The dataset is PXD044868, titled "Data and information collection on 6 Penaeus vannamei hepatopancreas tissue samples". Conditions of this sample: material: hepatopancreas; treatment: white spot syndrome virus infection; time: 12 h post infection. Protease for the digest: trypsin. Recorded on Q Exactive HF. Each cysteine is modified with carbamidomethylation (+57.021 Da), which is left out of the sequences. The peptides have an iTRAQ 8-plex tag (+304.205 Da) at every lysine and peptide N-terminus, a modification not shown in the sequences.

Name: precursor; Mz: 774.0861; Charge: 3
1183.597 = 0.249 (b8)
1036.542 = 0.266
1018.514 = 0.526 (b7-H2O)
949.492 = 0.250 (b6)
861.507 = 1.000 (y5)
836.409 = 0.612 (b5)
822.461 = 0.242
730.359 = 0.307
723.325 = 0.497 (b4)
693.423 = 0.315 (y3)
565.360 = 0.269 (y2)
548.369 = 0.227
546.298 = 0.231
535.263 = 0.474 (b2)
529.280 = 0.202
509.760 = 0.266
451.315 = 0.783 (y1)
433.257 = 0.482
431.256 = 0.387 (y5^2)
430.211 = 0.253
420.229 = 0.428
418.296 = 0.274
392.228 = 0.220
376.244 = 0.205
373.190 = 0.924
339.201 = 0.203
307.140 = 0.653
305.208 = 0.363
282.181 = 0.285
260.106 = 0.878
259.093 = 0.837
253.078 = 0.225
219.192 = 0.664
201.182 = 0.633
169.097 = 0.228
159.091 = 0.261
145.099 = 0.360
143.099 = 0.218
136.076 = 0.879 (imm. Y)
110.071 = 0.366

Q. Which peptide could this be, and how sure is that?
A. DN(deam)GMLISFLYPAQNK, 0.98

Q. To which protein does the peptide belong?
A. NAD(P) transhydrogenase, mitochondrial (C7M84_023455, A0A3R7QM12), residues 147 to 161; number of other genes with the same peptide: 1.